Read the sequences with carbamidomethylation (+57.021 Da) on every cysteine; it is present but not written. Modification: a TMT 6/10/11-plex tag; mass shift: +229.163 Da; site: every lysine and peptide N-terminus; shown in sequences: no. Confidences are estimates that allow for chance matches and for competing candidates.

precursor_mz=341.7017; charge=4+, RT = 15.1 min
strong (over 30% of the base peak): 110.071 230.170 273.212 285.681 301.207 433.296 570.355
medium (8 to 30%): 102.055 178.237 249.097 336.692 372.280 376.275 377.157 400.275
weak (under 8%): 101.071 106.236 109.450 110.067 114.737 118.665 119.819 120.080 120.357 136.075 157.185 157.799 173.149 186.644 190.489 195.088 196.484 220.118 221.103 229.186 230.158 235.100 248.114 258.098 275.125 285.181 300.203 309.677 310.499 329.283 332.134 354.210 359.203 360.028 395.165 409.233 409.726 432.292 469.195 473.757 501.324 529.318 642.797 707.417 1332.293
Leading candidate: AVEQHHGK [0.99]
Mods: only the fixed ones; Explained intensity: 78%; Backbone bonds with an ion: 7 of 7; Species: Felis catus; Stretches of unproven order: none
Identified fragments: {"immonium Q": 101.071, "immonium E": 102.055, "immonium H": 110.071, "internal-HG": 195.088, "intact tag": 230.170, "a1": 273.212, "internal-HH": 275.125, "y3++": 285.681, "b1": 301.207, "y4++": 354.210, "a2": 372.280, "y1": 376.275, "internal-EQH-H2O": 377.157, "internal-EQH": 395.165, "b2": 400.275, "y5-NH3++": 409.726, "y2": 433.296, "y6-H2O++": 473.757, "a3": 501.324, "b3": 529.318, "y3": 570.355, "y4": 707.417}

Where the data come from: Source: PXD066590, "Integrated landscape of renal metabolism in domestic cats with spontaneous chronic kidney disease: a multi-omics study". The sample was prepared from Felis catus. Proteolysis: trypsin. Acquisition was done on Orbitrap Fusion Lumos.